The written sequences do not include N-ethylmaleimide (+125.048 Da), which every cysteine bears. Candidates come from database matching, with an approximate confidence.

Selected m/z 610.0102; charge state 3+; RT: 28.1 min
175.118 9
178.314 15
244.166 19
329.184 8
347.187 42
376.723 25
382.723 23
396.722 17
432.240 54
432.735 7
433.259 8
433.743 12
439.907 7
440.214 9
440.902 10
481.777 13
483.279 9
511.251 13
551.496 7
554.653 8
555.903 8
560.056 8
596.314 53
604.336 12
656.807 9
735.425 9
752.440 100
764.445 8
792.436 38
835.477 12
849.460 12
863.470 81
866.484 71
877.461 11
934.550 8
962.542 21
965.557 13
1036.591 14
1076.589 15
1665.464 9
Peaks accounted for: y(7)+ 752.440, b(9)+ 863.470, y(8)+ 866.484, b(9)++ 432.240, b(6)+ 596.314, b(7)++ 347.187, b(8)+ 792.436, y(7)++ 376.723, b(10)+ 962.542, y(2)+ 244.166, b(8)++ 396.722, b(11)+ 1076.589, y(10)+ 1036.591, b(10)++ 481.777, y(9)+ 965.557, parent-NH3+++ 604.336, y(8)++ 433.743, a(9)+ 835.477, y(8)-NH3+ 849.460, y(9)++ 483.279, PTPSG internal 440.214, a(10)+ 934.550, a(8)+ 764.445
Interpretation: RPTPSGPVAVNPSRPAPK
Estimated confidence: highly likely, 90%
Other possibilities: none
Theoretical neutral mass: 1827.0115 Da; Share of listed intensity explained: 80%; Bonds covered: 7 of 17; Order not fixed by the main ion series: R1-G6, P12-A16, P17-K18

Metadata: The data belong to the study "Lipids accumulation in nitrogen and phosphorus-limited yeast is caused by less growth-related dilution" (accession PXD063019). The study covers Yarrowia lipolytica and Rhodotorula toruloides. Recorded for this sample: strain: IFO0880; material: cells; method: label-free data-dependent acquisition, Orbitrap Fusion Lumos. Proteins were digested with trypsin. Frag. method: HCD.